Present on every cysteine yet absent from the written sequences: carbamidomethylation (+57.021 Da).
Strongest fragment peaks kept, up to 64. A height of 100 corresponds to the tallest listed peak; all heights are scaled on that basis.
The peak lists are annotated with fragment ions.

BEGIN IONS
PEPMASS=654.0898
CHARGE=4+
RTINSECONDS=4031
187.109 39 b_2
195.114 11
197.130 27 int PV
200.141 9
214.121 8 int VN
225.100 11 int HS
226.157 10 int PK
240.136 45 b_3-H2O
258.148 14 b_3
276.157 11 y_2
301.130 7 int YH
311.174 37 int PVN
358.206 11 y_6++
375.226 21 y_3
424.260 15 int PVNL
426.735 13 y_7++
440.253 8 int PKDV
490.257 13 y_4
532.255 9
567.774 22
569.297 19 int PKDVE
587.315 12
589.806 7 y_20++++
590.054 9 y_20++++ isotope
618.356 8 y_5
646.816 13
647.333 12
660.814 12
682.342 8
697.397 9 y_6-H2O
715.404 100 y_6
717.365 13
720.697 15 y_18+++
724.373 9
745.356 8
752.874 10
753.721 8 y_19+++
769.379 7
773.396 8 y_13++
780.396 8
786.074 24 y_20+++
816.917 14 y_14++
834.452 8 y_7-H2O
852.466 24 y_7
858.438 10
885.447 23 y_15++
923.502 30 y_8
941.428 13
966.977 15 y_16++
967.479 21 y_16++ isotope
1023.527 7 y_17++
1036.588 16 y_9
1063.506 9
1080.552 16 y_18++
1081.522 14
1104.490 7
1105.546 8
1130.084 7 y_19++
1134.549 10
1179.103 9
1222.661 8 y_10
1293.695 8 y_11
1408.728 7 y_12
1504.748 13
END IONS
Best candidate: VSAPVNLYHSHDAWLAHPKDVEK
Estimated probability: 99%
Calculated mass: 2612.3136 Da
Explained intensity: 73%
Cleavages seen: 20 of 22
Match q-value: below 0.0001
Protein: Egg-specific protein (693022, Q17219)
Taxon: Bombyx mori

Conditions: Sample: Bombyx mori. Recorded for this sample: material: whole animal; time: egg, freshly laid (white); stage: egg. Proteins were cut into peptides with trypsin. The measurements used Orbitrap Exploris 480 as the mass spectrometer and HCD for fragmentation.